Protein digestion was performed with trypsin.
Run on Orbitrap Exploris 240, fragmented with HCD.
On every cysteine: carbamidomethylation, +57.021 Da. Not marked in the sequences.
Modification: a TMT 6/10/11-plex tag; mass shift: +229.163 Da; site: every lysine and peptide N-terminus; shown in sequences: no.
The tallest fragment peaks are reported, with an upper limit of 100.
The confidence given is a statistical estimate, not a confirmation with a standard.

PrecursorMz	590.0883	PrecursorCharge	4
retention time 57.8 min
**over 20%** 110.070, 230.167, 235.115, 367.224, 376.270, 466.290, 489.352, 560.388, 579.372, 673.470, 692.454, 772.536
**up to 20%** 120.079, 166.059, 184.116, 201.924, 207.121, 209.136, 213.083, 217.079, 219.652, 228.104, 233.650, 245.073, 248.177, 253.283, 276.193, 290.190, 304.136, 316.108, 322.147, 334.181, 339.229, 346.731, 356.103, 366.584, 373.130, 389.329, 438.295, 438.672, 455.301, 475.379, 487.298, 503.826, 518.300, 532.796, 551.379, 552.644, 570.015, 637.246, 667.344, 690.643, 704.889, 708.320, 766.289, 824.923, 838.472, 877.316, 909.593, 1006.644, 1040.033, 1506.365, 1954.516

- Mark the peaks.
  m/z 376.27: y1
m/z 489.35: y2
m/z 560.39: y3
m/z 673.47: y4
m/z 772.54: y5
m/z 909.59: y6
m/z 455.30: y6^2
m/z 1006.64: y7
m/z 503.83: y7^2
m/z 704.89: y11^2
m/z 367.22: b1
m/z 184.12: b1^2
m/z 466.29: b2
m/z 233.65: b2^2
m/z 579.37: b3
m/z 290.19: b3^2
m/z 692.45: b4
m/z 346.73: b4^2
m/z 532.80: b7^2
m/z 824.92: y13-17^2
m/z 667.34: b10-18^2
m/z 339.23: a1
m/z 438.30: a2
m/z 551.38: a3
m/z 207.12: internal PH-28
m/z 217.08: internal ED-28
m/z 235.12: internal PH
m/z 245.07: internal ED
m/z 304.14: internal SPH-18
m/z 316.11: internal DEA
m/z 322.15: internal SPH
m/z 334.18: internal PHV
m/z 373.13: internal QED
m/z 518.30: internal PHVLA
m/z 110.07: imm(H)
m/z 230.17: intact tag

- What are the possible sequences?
  HVLIQEDEASPHVLAIK
ID confidence: 0.99

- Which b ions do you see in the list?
  b1, b2, b3, b4 and b7.

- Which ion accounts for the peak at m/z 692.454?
  The ion b4 accounts for m/z 692.454: the first 4 residues (HVLI), charge 1+.

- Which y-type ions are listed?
  y1, y2, y3, y4, y5, y6, y7 and y11.